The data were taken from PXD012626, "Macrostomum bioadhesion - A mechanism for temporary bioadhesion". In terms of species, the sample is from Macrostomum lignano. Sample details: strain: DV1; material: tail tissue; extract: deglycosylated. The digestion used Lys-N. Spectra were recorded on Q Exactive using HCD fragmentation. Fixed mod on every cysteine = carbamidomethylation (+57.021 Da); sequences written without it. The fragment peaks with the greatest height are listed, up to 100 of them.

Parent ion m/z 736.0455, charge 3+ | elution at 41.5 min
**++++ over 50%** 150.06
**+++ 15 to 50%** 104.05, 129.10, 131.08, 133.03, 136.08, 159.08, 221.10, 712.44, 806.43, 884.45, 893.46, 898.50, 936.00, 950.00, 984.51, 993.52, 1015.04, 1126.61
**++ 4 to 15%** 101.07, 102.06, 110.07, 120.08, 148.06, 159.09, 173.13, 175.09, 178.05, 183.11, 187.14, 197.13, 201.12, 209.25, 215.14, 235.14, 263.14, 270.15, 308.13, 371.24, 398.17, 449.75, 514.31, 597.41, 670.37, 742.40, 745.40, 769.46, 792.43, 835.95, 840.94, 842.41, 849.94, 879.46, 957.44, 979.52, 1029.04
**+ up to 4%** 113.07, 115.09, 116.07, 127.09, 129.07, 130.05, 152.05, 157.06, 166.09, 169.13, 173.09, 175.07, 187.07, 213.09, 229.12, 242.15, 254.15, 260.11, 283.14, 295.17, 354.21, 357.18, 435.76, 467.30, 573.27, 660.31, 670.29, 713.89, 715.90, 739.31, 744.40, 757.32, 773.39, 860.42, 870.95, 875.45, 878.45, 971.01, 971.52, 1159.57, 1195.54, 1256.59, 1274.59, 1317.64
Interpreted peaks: 150.06 y1, 221.10 y2, 308.13 y3, 1195.54 y12, 215.14 b2, 371.24 b3, 597.41 b5, 712.44 b6, 769.46 b7, 898.50 b8, 449.75 b8++, 1126.61 b10, 670.37 b12++, 713.89 b13++, 742.40 b14++, 806.43 b15++, 849.94 b16++, 893.46 b17++, 950.00 b18++, 993.52 b19++, 1029.04 b20++, 197.13 b2-H2O, 354.21 b3-NH3, 467.30 b4-NH3, 840.94 b16-H2O++, 884.45 b17-H2O++, 984.51 b19-H2O++, 187.14 a2, 131.08 int(SA-CO), 157.06 int(SS-H2O), 159.08 int(SA), 173.13 int(SL-CO), 175.07 int(SS), 183.11 int(SL-H2O), 187.07 int(GE), 201.12 int(SL), 229.12 int(ID), 101.07 imm Q, 102.06 imm E, 104.05 imm M
Ranking:
* TIRLIDGEIDGRSGQSSLSAM - 0.99
Modified residues: none
Formula: C90H156N28O34S
Precursor error: +4.0 ppm
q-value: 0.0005
Measured neutral mass: 2205.115 Da